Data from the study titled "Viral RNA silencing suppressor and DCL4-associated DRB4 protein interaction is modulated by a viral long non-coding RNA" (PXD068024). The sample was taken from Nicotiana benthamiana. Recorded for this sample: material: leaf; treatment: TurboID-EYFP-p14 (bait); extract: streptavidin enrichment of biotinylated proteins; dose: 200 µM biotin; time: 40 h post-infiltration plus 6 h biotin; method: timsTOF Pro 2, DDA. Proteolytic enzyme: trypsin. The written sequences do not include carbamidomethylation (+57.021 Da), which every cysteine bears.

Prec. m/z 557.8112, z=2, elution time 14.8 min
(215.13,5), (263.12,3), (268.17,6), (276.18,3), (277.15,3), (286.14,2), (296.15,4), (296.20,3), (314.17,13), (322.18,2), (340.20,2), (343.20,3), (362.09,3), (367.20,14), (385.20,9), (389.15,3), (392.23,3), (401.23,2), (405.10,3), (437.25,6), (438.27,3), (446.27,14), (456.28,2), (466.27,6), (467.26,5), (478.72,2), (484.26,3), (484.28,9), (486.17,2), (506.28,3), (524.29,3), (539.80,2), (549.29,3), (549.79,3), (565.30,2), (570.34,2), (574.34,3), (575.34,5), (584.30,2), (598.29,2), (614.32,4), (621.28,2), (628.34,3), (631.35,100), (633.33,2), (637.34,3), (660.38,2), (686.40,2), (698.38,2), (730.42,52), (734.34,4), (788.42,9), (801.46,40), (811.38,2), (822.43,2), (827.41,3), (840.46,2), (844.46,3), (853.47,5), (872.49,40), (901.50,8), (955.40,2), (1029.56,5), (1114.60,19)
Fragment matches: {"y4": 446.27, "y5 +Q": 574.34, "y6 +G": 631.35, "y7 +V": 730.42, "y8 +A": 801.46, "y8(2+)": 401.23, "y9 +A": 872.49, "b3 +ELA": 314.17, "b4 +A": 385.20, "b5 +V": 484.28, "y6-NH3": 614.32, "y8-H2O(2+)": 392.23, "b3-H2O": 296.15, "b4-H2O": 367.20, "b5-H2O": 466.27, "b9-NH3": 822.43, "parent-NH3(2+)": 549.29}
ID: ELAAVGQAVTR, 0.99
Molecular formula: C47H83N15O16 | Calculated monoisotopic mass: 1113.6142 Da | Explained intensity: 65% | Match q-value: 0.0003 | Order taken from the database: E1-L2, A8-R11